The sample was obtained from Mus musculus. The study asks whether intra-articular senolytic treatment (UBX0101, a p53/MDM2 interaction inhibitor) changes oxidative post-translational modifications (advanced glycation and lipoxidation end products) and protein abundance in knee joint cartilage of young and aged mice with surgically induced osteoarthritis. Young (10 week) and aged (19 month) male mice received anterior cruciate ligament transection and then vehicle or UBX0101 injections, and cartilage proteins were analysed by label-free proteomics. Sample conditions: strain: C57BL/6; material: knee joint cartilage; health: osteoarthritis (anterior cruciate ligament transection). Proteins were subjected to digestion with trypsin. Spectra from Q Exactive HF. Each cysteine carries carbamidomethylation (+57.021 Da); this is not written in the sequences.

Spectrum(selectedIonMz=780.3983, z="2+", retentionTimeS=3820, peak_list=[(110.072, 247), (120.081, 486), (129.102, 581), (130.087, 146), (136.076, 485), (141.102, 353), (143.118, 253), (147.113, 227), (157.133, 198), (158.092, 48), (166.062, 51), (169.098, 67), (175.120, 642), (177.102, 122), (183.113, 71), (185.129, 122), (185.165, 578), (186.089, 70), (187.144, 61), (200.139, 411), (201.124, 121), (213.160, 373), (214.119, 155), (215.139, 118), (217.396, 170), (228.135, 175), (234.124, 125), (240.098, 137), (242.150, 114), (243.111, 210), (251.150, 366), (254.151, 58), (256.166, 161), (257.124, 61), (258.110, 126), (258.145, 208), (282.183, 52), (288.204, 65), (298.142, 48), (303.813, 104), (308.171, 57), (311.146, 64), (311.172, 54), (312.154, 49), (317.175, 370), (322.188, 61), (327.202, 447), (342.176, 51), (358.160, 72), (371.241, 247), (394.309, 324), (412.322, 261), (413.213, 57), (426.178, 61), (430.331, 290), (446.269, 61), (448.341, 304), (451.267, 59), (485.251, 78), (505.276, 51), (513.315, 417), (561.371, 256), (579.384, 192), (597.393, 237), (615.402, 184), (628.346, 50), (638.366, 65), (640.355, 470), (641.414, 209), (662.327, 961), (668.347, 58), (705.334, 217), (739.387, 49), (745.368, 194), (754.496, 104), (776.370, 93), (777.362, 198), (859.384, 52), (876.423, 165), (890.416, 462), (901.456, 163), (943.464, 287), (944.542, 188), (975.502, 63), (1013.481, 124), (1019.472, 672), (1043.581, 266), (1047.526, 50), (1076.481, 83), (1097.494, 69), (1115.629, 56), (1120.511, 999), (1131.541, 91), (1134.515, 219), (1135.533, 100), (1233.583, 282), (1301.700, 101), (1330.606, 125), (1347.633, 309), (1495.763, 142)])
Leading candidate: IVNLTENAGYYFR (99%)
Formula: C72H106N18O21; Monoisotopic mass: 1558.7780 Da; Precursor error: +2.6 ppm; Cleavages seen: 10 of 12; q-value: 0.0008; Order taken from the database: I1-V2, G9-Y10
Peak labels: 120.081 [imm F], 136.076 [imm Y], 158.092 [y1-NH3], 175.120 [y1], 185.165 [a2], 213.160 [b2], 243.111 [internal NAG], 322.188 [y2], 327.202 [b3], 485.251 [y3], 705.334 [y5], 776.370 [y6], 890.416 [y7], 1019.472 [y8], 1120.511 [y9], 1233.583 [y10], 1330.606 [y11-NH3], 1347.633 [y11]